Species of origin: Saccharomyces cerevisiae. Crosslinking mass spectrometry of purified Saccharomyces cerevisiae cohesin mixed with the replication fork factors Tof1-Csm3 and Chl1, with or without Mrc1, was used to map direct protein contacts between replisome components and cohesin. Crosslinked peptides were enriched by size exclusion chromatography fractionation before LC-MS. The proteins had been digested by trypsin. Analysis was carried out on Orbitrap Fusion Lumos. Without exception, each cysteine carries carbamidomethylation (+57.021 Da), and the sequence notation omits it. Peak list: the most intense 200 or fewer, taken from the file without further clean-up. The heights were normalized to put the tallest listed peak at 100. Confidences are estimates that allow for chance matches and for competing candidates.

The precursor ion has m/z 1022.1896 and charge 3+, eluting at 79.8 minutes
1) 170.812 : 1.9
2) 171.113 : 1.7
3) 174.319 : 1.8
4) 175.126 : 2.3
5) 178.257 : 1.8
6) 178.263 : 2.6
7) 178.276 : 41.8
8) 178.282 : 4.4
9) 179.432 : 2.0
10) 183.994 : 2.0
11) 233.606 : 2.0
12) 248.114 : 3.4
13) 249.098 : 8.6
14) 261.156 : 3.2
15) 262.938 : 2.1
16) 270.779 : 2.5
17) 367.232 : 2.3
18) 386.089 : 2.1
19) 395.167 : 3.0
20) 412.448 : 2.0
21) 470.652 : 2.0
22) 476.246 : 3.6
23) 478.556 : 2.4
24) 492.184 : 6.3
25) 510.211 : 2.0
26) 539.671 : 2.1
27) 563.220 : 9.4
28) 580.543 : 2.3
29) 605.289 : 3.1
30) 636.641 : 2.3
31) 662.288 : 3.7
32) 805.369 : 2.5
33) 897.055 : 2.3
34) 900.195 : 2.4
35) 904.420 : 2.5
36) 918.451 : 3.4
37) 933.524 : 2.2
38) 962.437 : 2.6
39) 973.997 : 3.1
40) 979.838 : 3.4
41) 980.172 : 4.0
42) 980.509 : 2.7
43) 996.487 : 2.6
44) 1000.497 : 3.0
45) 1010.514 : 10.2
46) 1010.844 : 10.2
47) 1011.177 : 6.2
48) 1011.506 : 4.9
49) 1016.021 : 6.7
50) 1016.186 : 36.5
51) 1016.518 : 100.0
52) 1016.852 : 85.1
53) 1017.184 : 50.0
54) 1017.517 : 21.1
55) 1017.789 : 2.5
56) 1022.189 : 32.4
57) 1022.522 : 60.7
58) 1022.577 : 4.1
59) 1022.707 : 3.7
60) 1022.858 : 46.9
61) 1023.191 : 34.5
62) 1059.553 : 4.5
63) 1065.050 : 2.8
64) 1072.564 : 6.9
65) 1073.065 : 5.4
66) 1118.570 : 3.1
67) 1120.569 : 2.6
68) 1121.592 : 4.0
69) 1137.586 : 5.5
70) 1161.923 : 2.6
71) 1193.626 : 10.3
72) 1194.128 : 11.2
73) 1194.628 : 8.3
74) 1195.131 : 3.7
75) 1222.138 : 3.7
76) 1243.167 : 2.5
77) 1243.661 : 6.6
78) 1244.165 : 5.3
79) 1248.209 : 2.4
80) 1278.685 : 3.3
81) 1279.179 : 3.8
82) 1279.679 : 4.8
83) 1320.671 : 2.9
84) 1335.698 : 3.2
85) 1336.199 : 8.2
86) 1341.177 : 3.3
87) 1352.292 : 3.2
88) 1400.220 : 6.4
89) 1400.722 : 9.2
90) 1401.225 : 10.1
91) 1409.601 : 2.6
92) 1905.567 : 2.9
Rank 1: QHENAVLELGTVQREIESLIAEETNNK (0.99)
Modifications: none; Elemental formula: C129H214N38O48; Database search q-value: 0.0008; Neutral mass: 3063.547 Da
Assigned peaks: int. AV = 171.113; b2-H2O = 248.114; b2-NH3 = 249.098; y2 = 261.156; b3 = 395.167; y4 = 476.246; b4-NH3 = 492.184; b5-NH3 = 563.220; y5 = 605.289; b6-NH3 = 662.288; y7 = 805.369; b8-NH3 = 904.420; y8 = 918.451; b17²⁺ = 973.997; y18²⁺ = 1016.021; precursor-H2O³⁺ = 1016.186; precursor-NH3³⁺ = 1016.518; precursor-NH3³⁺ M+1 = 1016.852; precursor-NH3³⁺ M+2 = 1017.184; precursor-NH3³⁺ M+3 = 1017.517; precursor³⁺ = 1022.189; precursor³⁺ M+1 = 1022.522; precursor³⁺ M+2 = 1022.858; precursor³⁺ M+3 = 1023.191; b19-H2O²⁺ = 1065.050; y19²⁺ = 1072.564; y19²⁺ M+1 = 1073.065; y10 = 1118.570; b20-H2O²⁺ = 1121.592; y21²⁺ = 1193.626; y21²⁺ M+1 = 1194.128; y21²⁺ M+2 = 1194.628; y21²⁺ M+3 = 1195.131; y22²⁺ = 1243.167; y22²⁺ M+1 = 1243.661; y22²⁺ M+2 = 1244.165; y23²⁺ = 1278.685; y23²⁺ M+1 = 1279.179; y23²⁺ M+2 = 1279.679; y24²⁺ = 1335.698; y24²⁺ M+1 = 1336.199; y25²⁺ = 1400.220; y25²⁺ M+1 = 1400.722; y25²⁺ M+2 = 1401.225